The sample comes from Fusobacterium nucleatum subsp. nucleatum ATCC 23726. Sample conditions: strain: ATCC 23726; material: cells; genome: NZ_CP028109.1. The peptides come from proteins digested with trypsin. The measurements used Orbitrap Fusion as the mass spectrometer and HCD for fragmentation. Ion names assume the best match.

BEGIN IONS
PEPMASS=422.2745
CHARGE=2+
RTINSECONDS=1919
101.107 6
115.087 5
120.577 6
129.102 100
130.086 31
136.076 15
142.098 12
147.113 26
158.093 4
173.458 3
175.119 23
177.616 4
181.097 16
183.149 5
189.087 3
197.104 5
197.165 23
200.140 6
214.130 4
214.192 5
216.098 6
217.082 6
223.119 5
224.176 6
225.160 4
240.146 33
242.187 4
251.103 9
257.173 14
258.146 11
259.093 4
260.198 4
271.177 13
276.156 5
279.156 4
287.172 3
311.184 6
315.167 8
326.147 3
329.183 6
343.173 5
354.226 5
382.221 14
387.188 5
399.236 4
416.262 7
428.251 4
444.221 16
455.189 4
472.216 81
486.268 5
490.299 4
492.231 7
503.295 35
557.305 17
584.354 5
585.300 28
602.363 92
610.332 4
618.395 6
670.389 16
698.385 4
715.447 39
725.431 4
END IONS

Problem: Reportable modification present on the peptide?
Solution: None to report.

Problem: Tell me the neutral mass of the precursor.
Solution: A neutral mass of 842.534 Da follows from (m/z − 1.00728) × 2.

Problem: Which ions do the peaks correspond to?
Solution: 175.119 = y1 +R; 416.262 = y4 +GAI; 503.295 = y5 +S; 602.363 = y6 +V; 715.447 = y7 +I; 242.187 = b2 +KI; 158.093 = y1-NH3; 271.177 = y2-NH3; 399.236 = y4-NH3; 486.268 = y5-NH3; 584.354 = y6-H2O; 224.176 = b2-H2O; 225.160 = b2-NH3; 101.107 = a1; 214.192 = a2; 216.098 = int. SGA; 315.167 = int. VSGA; 329.183 = int. SGAI

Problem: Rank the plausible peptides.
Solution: KIVSGAIR (0.99)

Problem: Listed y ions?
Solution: y1, y4, y5, y6 and y7.